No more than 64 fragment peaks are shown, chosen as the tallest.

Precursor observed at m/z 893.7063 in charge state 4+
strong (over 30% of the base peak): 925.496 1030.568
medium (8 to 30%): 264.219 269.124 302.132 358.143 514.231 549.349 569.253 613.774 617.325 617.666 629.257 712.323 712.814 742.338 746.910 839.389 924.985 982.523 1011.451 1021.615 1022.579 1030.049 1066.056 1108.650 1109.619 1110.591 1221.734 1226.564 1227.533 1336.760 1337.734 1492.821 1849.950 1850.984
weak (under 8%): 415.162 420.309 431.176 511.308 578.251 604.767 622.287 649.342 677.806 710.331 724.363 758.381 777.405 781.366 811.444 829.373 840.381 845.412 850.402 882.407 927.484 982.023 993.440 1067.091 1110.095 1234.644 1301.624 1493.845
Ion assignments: 264.22 y_2+ | 420.31 y_4+ | 549.35 y_5+ | 1021.62 y_9+ | 511.31 y_9++ | 1108.65 y_10+ | 1221.73 y_11+ | 1336.76 y_12+ | 1492.82 y_14+ | 746.91 y_14++ | 811.44 y_15++ | 1849.95 y_17+ | 925.50 y_17++ | 617.33 y_17+++ | 982.02 y_18++ | 1030.57 y_19++ | 1066.06 y_20++ | 1109.62 y_21++ | 302.13 b_3+ | 431.18 b_4+ | 710.33 b_6+ | 781.37 b_7+ | 882.41 b_8+ | 1011.45 b_9+ | 578.25 b_11++ | 1226.56 b_12+ | 613.77 b_12++ | 677.81 b_13++ | 993.44 b_9-H2O+ | 569.25 b_11-H2O++ | 604.77 b_12-H2O++ | 712.32 b_14-H2O++ | 712.81 b_14-NH3++ | 358.14 PME internal | 415.16 PMEG internal | 514.23 PMEGV internal | 629.26 PMEGVD internal | 617.67 y_17+++ iso1 | 982.52 y_18++ iso1
Top candidate: TAEEM(+15.99)K(+4.03)ATESGAQSAPLPMEGVDISPK(+4.03)QDEGVLK(+4.03) [0.99]
PTMs: oxidation on M5, a SILAC label on K6, a SILAC label on K27 and a SILAC label on K34; Elemental formula: C149H235[2H]12N39O57S2; Share of listed intensity explained: 74%; Source protein: Peptidyl-prolyl cis-trans isomerase FKBP4 (FKBP4, Q02790); Observed mass: 3570.796 Da; Order not fixed by the main ion series: T1-E3, M5-K6, S10-G11, P18-M19, G21-V22, P26-D29, G31-V32, L33-K34

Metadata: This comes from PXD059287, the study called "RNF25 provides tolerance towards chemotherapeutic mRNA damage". Species of origin: Homo sapiens. Recorded for this sample: strain: HAP1; material: cells; dose: 5 µM; time: 4 hours; extract: diGly (ubiquitin remnant) peptide enrichment. The sample was digested using trypsin. Recorded with HCD fragmentation (instrument: Q Exactive Plus).